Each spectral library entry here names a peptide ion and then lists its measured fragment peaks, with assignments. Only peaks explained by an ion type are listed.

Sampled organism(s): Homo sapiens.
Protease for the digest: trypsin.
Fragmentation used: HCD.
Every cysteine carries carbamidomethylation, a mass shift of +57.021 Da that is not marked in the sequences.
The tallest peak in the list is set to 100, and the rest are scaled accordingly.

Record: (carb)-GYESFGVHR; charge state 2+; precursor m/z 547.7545
[120.08] 9 (imm. F)
[136.08] 100 (imm. Y)
[158.09] 17 (y_1-NH3)
[175.12] 88 (y_1)
[264.10] 20 (b_2)
[265.12] 10 (YE-CO internal)
[293.11] 12 (YE internal)
[295.15] 6 (y_2-NH3)
[308.17] 5 (y_5++)
[312.18] 15 (y_2)
[393.14] 7 (b_3)
[411.25] 6 (y_3)
[462.16] 5 (b_4-H2O)
[468.27] 44 (y_4)
[615.34] 36 (y_5)
[685.34] 7 (y_6-NH3)
[702.37] 83 (y_6)
[813.40] 14 (y_7-H2O)
[831.41] 45 (y_7)
Estimated probability: 0.99

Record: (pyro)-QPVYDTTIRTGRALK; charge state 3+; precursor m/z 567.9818
[129.10] 3 (y_1-H2O)
[130.09] 3 (y_1-NH3)
[136.08] 21 (imm. Y)
[147.11] 4 (y_1)
[181.10] 23 (a_2)
[209.09] 33 (b_2)
[251.10] 2 (YD-CO internal)
[260.20] 2 (y_2)
[279.10] 2 (YD internal)
[280.17] 9 (a_3)
[308.16] 3 (b_3)
[457.80] 2 (y_8++)
[465.60] 3 (y_12+++)
[508.32] 3 (y_9++)
[530.97] 3 (y_14+++)
[558.84] 27 (y_10++)
[607.36] 3 (y_11-H2O++)
[607.85] 4 (y_11-NH3++)
[616.36] 69 (y_11++)
[688.89] 5 (y_12-H2O++)
[689.38] 7 (y_12-NH3++)
[697.89] 100 (y_12++)
[747.42] 39 (y_13++)
Estimated probability: 0.99